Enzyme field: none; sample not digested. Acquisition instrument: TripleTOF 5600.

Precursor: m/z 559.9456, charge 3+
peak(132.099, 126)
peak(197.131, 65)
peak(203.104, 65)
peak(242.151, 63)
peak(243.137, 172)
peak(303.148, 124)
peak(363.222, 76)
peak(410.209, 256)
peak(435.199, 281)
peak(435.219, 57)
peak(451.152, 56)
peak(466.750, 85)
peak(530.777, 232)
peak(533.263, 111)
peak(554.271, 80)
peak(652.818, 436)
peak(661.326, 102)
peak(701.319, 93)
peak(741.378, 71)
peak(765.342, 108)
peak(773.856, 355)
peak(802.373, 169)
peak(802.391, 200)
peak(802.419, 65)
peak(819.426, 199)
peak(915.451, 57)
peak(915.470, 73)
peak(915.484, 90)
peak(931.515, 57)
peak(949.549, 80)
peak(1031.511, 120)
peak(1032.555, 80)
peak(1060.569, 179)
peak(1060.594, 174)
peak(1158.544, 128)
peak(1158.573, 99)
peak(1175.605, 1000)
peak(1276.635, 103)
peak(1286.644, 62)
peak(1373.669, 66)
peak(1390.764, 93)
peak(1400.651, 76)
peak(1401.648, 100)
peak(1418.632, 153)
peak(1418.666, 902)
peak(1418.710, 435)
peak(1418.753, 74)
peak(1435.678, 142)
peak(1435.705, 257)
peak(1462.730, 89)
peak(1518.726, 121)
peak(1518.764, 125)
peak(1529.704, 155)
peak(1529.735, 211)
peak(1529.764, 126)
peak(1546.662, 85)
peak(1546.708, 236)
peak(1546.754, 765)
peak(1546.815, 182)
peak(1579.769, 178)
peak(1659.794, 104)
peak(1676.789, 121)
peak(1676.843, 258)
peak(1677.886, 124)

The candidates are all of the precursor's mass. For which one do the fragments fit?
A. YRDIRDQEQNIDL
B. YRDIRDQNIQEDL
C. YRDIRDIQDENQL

Choice C, YRDIRDIQDENQL.

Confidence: 0.99
Annotated peaks:
y1: 132.099
y2-H2O: 242.151
y2-NH3: 243.137
b2-NH3: 303.148
b6++: 410.209
b3: 435.199
b7++: 466.750
b8++: 530.777
prec-NH3+++: 554.271
b10++: 652.818
b11-NH3++: 701.319
b12-NH3++: 765.342
b12++: 773.856
b6-NH3: 802.391
b6: 819.426
b7-NH3: 915.470
a8: 1032.555
b8: 1060.569
b9-NH3: 1158.544
b9: 1175.605
b10-H2O: 1286.644
b11-H2O: 1400.651
b11-NH3: 1401.648
b11: 1418.666
a12: 1518.726
b12-NH3: 1529.704
b12: 1546.708